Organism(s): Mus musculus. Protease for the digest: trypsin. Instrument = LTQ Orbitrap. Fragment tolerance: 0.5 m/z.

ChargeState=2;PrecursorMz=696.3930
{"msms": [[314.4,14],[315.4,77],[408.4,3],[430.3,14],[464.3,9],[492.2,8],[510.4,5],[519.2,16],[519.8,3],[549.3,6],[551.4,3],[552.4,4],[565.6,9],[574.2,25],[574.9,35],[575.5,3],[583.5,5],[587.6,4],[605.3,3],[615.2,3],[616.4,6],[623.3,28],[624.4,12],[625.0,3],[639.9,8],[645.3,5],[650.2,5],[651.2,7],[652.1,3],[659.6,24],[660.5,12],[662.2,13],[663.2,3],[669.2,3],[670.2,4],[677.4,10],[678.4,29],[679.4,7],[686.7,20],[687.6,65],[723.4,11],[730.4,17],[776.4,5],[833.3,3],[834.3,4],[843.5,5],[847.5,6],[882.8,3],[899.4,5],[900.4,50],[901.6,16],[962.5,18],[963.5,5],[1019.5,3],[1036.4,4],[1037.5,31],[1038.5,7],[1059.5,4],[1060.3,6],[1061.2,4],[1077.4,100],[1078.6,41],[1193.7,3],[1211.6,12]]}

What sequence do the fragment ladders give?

The 2+ precursor ion, m/z 696.3930, has neutral mass 1390.771 Da.

y-ion ladder, read starting at the C-terminus, from H2O plus a proton (19.018):
y(n) 315.4: +296.4 = a gap that this step does not resolve
y(n) 430.3: +114.9 = D
y(n) 616.4: +186.1 = a gap that may be W, or A + D, or E + G, or S + V (this step gives no order)
y(n) 730.4: +114.0 = N
y(n) 843.5: +113.1 = L/I
y(n) 900.4: +56.9 = G
y(n) 1037.5: +137.1 = H
Final y -> MH+: 354.3 = a gap that this step does not resolve

From a start of one proton (1.007), the b ions read from the N-terminal end:
b(n) 492.2: +491.2 = a gap that this step does not resolve
b(n) 549.3: +57.1 = G
b(n) 662.2: +112.9 = L/I
b(n) 776.4: +114.2 = N
b(n) 847.5: +71.1 = A
b(n) 962.5: +115.0 = D
b(n) 1077.4: +114.9 = D
b(n) 1211.6: +134.2 = a gap that this step does not resolve
Remainder from the last b ion to MH+ minus water: 162.2 = a gap that this step does not resolve

That gives {354.3}HGLNADD{134.2}{162.2}; these steps do not settle the rest. I and L are not distinguished.

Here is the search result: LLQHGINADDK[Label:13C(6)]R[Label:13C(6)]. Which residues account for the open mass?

354.3 Da is LLQ, whose residues add up to 354.227.
134.2 Da is K[Label:13C(6)], whose residues add up to 134.115.
162.2 Da is R[Label:13C(6)], whose residues add up to 162.121.
Peptide mass: 1390.772 Da (calculated).

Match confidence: high, 99%
Peak assignments:
1077.4  b10
315.4  y2
687.6  p-H2O++
900.4  y8
1078.6  b10 isotope
1037.5  y9
962.5  b9
730.4  y6
519.2  y9++
901.6  y8 isotope
430.3  y3
662.2  b6
1211.6  b11
464.3  a4
639.9  y11++
492.2  b4
1038.5  y9 isotope
549.3  b5
616.4  y5
847.5  b8
843.5  y7
776.4  b7
963.5  b9 isotope
645.3  b6-NH3
1059.5  b10-H2O
1019.5  y9-H2O
1193.7  b11-H2O
663.2  b6 isotope